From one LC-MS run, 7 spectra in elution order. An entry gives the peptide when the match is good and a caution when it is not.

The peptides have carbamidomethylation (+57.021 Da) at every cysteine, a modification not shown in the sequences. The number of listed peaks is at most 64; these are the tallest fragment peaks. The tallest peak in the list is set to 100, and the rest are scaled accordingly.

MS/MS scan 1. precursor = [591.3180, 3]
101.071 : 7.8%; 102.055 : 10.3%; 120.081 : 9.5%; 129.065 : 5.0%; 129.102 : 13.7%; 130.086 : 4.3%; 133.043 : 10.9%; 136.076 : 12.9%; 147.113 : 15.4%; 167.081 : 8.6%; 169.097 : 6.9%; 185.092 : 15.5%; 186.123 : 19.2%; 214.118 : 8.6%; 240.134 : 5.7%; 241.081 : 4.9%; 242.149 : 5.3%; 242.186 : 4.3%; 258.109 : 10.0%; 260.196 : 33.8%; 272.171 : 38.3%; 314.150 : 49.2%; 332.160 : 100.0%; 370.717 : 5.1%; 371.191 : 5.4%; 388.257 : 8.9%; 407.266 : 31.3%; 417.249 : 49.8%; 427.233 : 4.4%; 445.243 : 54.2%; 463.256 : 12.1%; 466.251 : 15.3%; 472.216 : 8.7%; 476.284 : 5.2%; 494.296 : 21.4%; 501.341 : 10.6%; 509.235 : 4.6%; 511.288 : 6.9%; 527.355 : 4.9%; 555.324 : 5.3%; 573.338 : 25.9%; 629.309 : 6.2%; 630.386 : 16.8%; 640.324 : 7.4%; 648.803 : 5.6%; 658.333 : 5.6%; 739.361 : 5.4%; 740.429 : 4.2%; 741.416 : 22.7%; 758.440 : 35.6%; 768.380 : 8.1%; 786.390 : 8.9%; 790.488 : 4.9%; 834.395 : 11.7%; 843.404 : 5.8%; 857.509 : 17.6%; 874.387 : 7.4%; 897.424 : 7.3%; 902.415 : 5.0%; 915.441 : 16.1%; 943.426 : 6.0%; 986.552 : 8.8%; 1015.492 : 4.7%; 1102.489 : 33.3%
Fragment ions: 147.11 -> y1+ +K, 260.20 -> y2+ +L, 388.26 -> y3+ +Q, 501.34 -> y4+ +L, 630.39 -> y5+ +E, 758.44 -> y6+ +Q, 857.51 -> y7+ +V, 986.55 -> y8+ +E, 915.44 -> b8+, 129.10 -> y1-H2O+, 130.09 -> y1-NH3+, 242.19 -> y2-H2O+, 740.43 -> y6-H2O+, 741.42 -> y6-NH3+, 370.72 -> y6-H2O++, 240.13 -> b2-H2O+, 511.29 -> b5-H2O+, 640.32 -> b6-H2O+, 897.42 -> b8-H2O+, 102.06 -> a1+, 371.19 -> int LEQ, 101.07 -> immonium Q
Rank 1: EKGTLEQEVQELQLK
Probability: 99%
Modifications: none
Intensity explained: 29%
Bond coverage: 8 of 14
Measured neutral mass: 1770.932 Da

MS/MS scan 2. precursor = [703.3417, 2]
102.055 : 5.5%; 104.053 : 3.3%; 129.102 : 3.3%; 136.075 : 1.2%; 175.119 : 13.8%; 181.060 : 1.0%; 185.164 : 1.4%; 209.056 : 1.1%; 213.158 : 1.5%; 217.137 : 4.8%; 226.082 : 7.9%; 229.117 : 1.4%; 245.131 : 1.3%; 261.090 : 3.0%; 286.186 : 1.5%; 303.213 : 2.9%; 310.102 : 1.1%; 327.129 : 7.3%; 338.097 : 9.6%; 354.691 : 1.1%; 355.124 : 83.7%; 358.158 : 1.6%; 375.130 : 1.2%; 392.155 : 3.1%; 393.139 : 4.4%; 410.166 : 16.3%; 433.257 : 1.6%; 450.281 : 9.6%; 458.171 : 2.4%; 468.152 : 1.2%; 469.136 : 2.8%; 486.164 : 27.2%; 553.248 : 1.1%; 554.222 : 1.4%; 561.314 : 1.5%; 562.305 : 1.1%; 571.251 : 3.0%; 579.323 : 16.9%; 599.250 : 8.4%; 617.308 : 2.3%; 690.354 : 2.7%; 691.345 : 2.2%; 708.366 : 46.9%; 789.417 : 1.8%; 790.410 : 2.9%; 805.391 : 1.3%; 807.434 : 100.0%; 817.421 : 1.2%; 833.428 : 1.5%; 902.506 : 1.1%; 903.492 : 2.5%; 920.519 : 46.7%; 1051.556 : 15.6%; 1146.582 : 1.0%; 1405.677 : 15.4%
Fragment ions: 175.12 -> y1+ +R, 303.21 -> y2+ +K, 450.28 -> y3+ +F, 579.32 -> y4+ +E, 708.37 -> y5+ +E, 807.43 -> y6+ +V, 920.52 -> y7+ +I, 1051.56 -> y8+ +M, 226.08 -> b2+ +[Gln->pyro-Glu]-QN, 355.12 -> b3+ +E, 486.16 -> b4+ +M, 599.25 -> b5+ +I, 286.19 -> y2-NH3+, 433.26 -> y3-NH3+, 561.31 -> y4-H2O+, 690.35 -> y5-H2O+, 691.35 -> y5-NH3+, 789.42 -> y6-H2O+, 790.41 -> y6-NH3+, 902.51 -> y7-H2O+, 903.49 -> y7-NH3+, 209.06 -> b2-NH3+, 338.10 -> b3-NH3+, 468.15 -> b4-H2O+, 469.14 -> b4-NH3+, 327.13 -> a3+, 458.17 -> a4+, 571.25 -> a5+, 1405.68 -> parent+, 185.16 -> int IV-CO, 213.16 -> int IV, 217.14 -> int MI-CO, 229.12 -> int VE, 245.13 -> int MI, 261.09 -> int EM, 358.16 -> int VEE, 375.13 -> int NEM, 102.06 -> immonium E, 104.05 -> immonium M
Rank 1: [Gln->pyro-Glu]-QNEMIVEEFKR
Probability: 70%
Alternatives: [Gln->pyro-Glu]-QNEMLVEEFKR (confidence 30%)
These differ only by I and L, which have the same mass.
Measured neutral mass: 1404.669 Da

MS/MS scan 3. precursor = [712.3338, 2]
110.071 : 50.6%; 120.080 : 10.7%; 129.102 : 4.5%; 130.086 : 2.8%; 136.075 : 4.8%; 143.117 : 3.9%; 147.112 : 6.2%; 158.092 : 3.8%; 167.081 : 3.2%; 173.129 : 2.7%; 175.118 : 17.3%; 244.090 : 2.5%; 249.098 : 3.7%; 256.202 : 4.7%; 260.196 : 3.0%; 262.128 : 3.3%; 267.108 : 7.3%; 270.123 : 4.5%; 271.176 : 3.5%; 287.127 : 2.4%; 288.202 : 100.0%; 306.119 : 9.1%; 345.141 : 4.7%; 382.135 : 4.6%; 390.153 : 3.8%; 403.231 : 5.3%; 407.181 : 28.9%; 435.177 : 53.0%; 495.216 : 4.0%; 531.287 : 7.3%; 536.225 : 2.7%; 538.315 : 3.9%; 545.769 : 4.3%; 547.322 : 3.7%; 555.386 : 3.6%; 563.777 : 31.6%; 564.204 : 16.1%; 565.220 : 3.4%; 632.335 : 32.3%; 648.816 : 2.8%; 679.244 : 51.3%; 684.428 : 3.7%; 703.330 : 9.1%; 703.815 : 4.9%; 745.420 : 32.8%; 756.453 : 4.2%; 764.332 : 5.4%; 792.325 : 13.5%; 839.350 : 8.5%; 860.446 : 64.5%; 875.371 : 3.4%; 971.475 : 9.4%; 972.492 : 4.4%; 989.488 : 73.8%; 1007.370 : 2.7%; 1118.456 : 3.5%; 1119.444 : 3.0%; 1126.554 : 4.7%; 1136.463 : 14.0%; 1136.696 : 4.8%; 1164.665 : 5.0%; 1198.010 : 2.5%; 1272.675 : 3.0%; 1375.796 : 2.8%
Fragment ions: 175.12 -> y1+ +R, 288.20 -> y2+ +L, 403.23 -> y3+ +D, 531.29 -> y4+ +Q, 632.34 -> y5+ +T, 745.42 -> y6+ +I, 860.45 -> y7+ +D, 989.49 -> y8+ +E, 1126.55 -> y9+ +H, 563.78 -> y9++, 435.18 -> b3+ +[Gln->pyro-Glu]-QWH, 679.24 -> b5+ +ED, 792.33 -> b6+ +I, 1136.46 -> b9+ +TQD, 158.09 -> y1-NH3+, 271.18 -> y2-NH3+, 971.48 -> y8-H2O+, 875.37 -> b7-H2O+, 1118.46 -> b9-H2O+, 1119.44 -> b9-NH3+, 270.12 -> a2+, 407.18 -> a3+, 764.33 -> a6+, 703.33 -> parent-H2O++, 703.82 -> parent-NH3++, 244.09 -> int QD, 249.10 -> int HE-H2O, 267.11 -> int HE, 345.14 -> int TQD, 382.14 -> int HED, 495.22 -> int HEDI, 110.07 -> immonium H
Rank 1: [Gln->pyro-Glu]-QWHEDITQDLR
Probability: 99%
Modifications: cyclisation to pyroglutamate on the N-terminus
Intensity explained: 82%
Bond coverage: 9 of 10
Measured neutral mass: 1422.653 Da

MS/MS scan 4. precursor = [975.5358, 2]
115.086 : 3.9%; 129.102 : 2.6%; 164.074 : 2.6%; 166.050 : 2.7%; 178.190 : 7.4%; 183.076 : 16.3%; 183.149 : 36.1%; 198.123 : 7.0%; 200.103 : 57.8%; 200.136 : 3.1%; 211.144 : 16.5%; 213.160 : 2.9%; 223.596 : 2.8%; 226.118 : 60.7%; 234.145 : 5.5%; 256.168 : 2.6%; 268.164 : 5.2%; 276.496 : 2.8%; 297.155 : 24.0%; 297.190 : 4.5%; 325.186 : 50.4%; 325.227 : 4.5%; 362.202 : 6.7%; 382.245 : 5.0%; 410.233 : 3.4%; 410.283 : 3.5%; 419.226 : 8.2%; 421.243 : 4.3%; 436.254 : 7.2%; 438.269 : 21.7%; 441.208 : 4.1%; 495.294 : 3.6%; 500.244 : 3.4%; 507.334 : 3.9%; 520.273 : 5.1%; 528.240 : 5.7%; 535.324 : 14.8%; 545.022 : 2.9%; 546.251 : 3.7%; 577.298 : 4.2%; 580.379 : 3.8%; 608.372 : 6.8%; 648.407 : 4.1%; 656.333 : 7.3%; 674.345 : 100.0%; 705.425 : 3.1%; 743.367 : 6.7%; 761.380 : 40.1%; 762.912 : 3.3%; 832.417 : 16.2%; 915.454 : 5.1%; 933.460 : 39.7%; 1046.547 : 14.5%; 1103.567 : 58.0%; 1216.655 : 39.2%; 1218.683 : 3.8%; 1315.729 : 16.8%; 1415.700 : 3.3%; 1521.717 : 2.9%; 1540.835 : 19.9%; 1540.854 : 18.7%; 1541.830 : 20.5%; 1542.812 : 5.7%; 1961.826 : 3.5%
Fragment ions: 234.15 -> y2+ +SK, 362.20 -> y4+ +GA, 419.23 -> y5+ +G, 520.27 -> y6+ +T, 577.30 -> y7+ +G, 674.35 -> y8+ +P, 761.38 -> y9+ +S, 832.42 -> y10+ +A, 933.46 -> y11+ +T, 1046.55 -> y12+ +L, 1103.57 -> y13+ +G, 1216.66 -> y14+ +L, 1315.73 -> y15+ +V, 1540.84 -> y17+ +PQ, 200.10 -> b2+ +AQ, 297.16 -> b3+ +P, 129.10 -> y1-H2O+, 656.33 -> y8-H2O+, 743.37 -> y9-H2O+, 915.45 -> y11-H2O+, 183.08 -> b2-NH3+, 183.15 -> int PL-CO, 198.12 -> int QP-CO, 211.14 -> int PL, 213.16 -> int VL, 226.12 -> int QP, 325.19 -> int PQV, 436.25 -> int QPLP, 438.27 -> int LPQV, 441.21 -> int PGTGGA, 495.29 -> int PQVLG, 535.32 -> int PLPQV, 648.41 -> int PLPQVL, 1541.83 -> y17+ iso1
Rank 1: AQPLPQVLGLTASPGTGGASK
Probability: 99%
Modifications: none
Intensity explained: 85%
Bond coverage: 16 of 20
Measured neutral mass: 1949.057 Da

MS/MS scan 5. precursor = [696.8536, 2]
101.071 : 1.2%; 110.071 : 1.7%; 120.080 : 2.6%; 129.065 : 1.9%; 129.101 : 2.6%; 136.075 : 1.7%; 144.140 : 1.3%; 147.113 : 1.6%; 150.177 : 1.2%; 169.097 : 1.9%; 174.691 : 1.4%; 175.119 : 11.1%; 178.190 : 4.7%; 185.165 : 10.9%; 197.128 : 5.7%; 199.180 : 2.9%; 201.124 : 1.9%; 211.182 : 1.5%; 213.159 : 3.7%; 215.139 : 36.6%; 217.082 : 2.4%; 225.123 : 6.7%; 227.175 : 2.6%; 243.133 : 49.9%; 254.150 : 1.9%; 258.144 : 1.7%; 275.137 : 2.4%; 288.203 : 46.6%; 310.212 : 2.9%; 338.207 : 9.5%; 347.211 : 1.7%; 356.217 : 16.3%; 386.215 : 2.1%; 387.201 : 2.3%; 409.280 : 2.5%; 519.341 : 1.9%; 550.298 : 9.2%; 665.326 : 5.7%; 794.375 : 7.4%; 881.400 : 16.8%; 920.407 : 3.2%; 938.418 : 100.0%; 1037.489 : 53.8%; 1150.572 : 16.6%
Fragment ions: 175.12 -> y1+ +R, 288.20 -> y2+ +I, 550.30 -> y4+ +FD, 665.33 -> y5+ +D, 794.38 -> y6+ +E, 881.40 -> y7+ +S, 938.42 -> y8+ +G, 1037.49 -> y9+ +V, 1150.57 -> y10+ +L, 243.13 -> b2+ +EL, 356.22 -> b3+ +L, 920.41 -> y8-H2O+, 225.12 -> b2-H2O+, 338.21 -> b3-H2O+, 215.14 -> a2+, 185.17 -> int LV-CO, 199.18 -> int LL-CO, 213.16 -> int LV, 217.08 -> int SE, 227.18 -> int LL, 120.08 -> immonium F
Rank 1: ELLVGSEDFDIR
Probability: 99%
Modifications: none
Intensity explained: 89%
Bond coverage: 9 of 11
Measured neutral mass: 1391.693 Da

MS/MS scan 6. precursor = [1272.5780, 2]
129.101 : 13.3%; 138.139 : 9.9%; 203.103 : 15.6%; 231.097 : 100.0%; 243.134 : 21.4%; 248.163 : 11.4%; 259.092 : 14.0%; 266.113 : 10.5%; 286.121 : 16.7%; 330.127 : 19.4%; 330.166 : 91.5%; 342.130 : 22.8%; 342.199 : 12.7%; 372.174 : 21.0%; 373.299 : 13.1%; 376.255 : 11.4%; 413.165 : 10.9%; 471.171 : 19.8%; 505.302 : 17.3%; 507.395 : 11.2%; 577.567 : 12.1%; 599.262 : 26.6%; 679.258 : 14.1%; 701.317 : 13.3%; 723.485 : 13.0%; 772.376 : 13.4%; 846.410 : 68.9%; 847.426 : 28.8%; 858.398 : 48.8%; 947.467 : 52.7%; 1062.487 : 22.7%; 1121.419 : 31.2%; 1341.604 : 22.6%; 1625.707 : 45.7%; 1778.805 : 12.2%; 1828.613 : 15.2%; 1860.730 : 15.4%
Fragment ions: 248.16 -> y2+ +TK, 376.26 -> y3+ +K, 505.30 -> y4+ +E, 846.41 -> y7+ +PED, 947.47 -> y8+ +T, 1062.49 -> y9+ +D, 1625.71 -> y14+, 231.10 -> b2+ +TE, 330.17 -> b3+ +V, 772.38 -> b7+, 129.10 -> y1-H2O+, 203.10 -> a2+, 243.13 -> int IE, 259.09 -> int EE, 286.12 -> int PGM, 330.13 -> int EEA, 342.13 -> int PED, 342.20 -> int EVI, 372.17 -> int IEE, 471.17 -> int PEDE, 599.26 -> int PEDEK, 679.26 -> int PGMFMD
Rank 1: TEVIEEAFPGMFMDTPEDEKTK
Probability: 90%
Modifications: none
Intensity explained: 71%
Bond coverage: 10 of 21
Measured neutral mass: 2543.141 Da

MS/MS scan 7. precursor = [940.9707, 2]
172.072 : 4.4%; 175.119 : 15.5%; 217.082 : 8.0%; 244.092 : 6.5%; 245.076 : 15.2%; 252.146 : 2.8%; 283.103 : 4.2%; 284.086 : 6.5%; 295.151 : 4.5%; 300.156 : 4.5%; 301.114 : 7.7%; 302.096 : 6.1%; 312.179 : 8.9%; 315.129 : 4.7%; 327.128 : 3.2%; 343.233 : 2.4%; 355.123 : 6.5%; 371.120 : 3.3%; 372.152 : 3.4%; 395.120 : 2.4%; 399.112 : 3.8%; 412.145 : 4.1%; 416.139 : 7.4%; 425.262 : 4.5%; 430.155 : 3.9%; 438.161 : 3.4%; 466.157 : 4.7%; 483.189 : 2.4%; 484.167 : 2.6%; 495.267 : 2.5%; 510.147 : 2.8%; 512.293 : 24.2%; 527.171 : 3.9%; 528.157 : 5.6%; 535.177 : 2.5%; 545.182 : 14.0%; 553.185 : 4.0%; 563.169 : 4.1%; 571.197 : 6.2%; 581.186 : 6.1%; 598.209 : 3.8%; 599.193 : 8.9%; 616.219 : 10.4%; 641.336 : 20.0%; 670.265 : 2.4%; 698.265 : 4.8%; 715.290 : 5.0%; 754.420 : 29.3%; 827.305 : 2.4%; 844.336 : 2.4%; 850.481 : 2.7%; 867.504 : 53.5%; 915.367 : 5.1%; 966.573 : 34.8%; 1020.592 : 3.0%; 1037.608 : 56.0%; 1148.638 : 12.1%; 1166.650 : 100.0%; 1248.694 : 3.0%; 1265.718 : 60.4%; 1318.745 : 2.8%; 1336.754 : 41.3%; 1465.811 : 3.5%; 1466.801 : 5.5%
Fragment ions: 175.12 -> y1+ +R, 312.18 -> y2+ +H, 425.26 -> y3+ +I, 512.29 -> y4+ +S, 641.34 -> y5+ +E, 754.42 -> y6+ +L, 867.50 -> y7+ +L, 966.57 -> y8+ +V, 1037.61 -> y9+ +A, 1166.65 -> y10+ +E, 1265.72 -> y11+ +V, 1336.75 -> y12+ +A, 1465.81 -> y13+ +E, 245.08 -> b2+ +DE, 302.10 -> b3+ +G, 416.14 -> b4+ +N, 545.18 -> b5+ +E, 616.22 -> b6+ +A, 715.29 -> b7+ +V, 844.34 -> b8+ +E, 915.37 -> b9+ +A, 295.15 -> y2-NH3+, 495.27 -> y4-NH3+, 850.48 -> y7-NH3+, 1020.59 -> y9-NH3+, 1148.64 -> y10-H2O+, 1248.69 -> y11-NH3+, 1318.75 -> y12-H2O+, 284.09 -> b3-H2O+, 399.11 -> b4-NH3+, 527.17 -> b5-H2O+, 528.16 -> b5-NH3+, 598.21 -> b6-H2O+, 599.19 -> b6-NH3+, 698.27 -> b7-NH3+, 827.31 -> b8-NH3+, 217.08 -> a2+, 172.07 -> int GN, 244.09 -> int NE, 283.10 -> int EGN-H2O, 300.16 -> int EAV, 301.11 -> int EGN, 315.13 -> int NEA, 372.15 -> int GNEA, 430.16 -> int EGNE
Rank 1: DEGNEAVEAVLLESIHR
Probability: 99%
Modifications: none
Intensity explained: 90%
Bond coverage: 15 of 16
Measured neutral mass: 1879.927 Da

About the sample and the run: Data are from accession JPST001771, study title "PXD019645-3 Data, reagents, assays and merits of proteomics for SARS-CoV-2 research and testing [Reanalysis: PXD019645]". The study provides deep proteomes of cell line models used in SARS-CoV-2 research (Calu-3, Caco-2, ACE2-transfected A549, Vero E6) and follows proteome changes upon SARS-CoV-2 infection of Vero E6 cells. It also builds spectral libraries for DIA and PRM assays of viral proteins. The sample: material: cells. The protease used was trypsin. Data were collected on Orbitrap Fusion Lumos.